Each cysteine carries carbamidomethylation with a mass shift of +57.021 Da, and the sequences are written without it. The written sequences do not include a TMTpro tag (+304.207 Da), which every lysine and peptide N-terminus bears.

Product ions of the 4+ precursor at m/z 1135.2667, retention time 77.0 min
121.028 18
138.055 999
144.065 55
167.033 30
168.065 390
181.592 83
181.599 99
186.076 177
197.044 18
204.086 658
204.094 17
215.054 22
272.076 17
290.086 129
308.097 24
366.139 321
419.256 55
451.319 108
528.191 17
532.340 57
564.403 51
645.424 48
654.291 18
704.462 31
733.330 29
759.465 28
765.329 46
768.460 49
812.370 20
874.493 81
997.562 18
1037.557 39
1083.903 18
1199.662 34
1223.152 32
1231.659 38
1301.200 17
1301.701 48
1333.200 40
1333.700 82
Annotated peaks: HexNAc fragment 138.055, HexNAc 204.086, HexNAc-2H2O 168.065, HexHexNAc 366.139, HexNAc-H2O 186.076, NeuGc-H2O 290.086, y_1 451.319, Y1(2+) iso1 1333.700, b_5 874.493, b_2 532.340, HexNAc fragment 144.065, b_1 419.256, y_2 564.403, y_4 768.460, b_3 645.424, Y1(2+) 1333.200, b_6 1037.557, Y0(2+) 1231.659, y_4-CH4SO 704.462, b_4 759.465, NeuGc 308.097, y_6 997.562, Hex2HexNAc 528.191
Ranking:
1) NLINDYVSN(+2074.71)QTQGM(+15.99)IK selected as M+1: 90%
PTMs: an N-glycan of composition HexNAc4Hex4NeuGc2 on N9 and oxidation on M14
Molecular formula: C172[13C]14H304N30[15N]4O92S
Theoretical neutral mass: 4536.0227 Da
Matched intensity: 86%
From protein: Serine protease inhibitor A3K (Serpina3k, P07759)
Position in protein: 177-192

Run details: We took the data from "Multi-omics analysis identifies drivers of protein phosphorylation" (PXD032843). Source organism: Mus musculus. Experimental condition: strain: Collaborative Cross strains (mixed in multiplex); material: heart; treatment: fasted 6 hours; extract: Fe-NTA phosphopeptide enrichment; multiplexed samples: male and female mice of 58 Collaborative Cross strains plus pooled reference. The sample was digested using trypsin. The method of fragmentation was HCD.